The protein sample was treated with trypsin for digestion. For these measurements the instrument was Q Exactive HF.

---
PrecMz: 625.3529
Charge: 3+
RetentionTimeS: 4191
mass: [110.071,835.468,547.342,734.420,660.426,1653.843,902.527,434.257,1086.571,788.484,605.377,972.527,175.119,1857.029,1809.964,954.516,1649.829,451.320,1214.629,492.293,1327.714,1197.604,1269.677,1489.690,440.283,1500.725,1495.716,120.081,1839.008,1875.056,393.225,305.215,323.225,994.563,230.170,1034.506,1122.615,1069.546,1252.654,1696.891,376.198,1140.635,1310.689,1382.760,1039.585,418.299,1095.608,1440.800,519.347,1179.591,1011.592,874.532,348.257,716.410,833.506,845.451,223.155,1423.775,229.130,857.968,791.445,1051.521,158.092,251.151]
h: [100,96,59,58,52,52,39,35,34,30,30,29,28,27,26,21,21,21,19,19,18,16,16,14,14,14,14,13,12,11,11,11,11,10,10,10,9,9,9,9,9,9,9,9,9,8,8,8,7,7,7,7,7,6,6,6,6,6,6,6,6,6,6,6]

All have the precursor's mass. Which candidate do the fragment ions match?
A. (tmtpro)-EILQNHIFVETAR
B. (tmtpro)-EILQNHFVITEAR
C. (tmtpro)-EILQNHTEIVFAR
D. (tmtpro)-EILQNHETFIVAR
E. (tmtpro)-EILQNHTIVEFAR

C, peptide (tmtpro)-EILQNHTEIVFAR.

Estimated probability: 0.99
Peak identities: immonium H = 110.071, immonium F = 120.081, y1-NH3 = 158.092, y1 = 175.119, y2-NH3 = 229.130, cleaved tag = 305.215, y3-NH3 = 376.198, y3 = 393.225, b1 = 434.257, y4 = 492.293, a2 = 519.347, b2 = 547.342, y5 = 605.377, b3 = 660.426, y6-H2O = 716.410, y6 = 734.420, b4 = 788.484, y7 = 835.468, a5 = 874.532, b5 = 902.527, y8-H2O = 954.516, y8 = 972.527, a6 = 1011.592, b6 = 1039.585, y9-NH3 = 1069.546, y9 = 1086.571, b7-H2O = 1122.615, b7 = 1140.635, y10-NH3 = 1197.604, y10 = 1214.629, b8-NH3 = 1252.654, b8 = 1269.677, y11-NH3 = 1310.689, y11 = 1327.714, b9 = 1382.760, y12-NH3 = 1423.775, y12 = 1440.800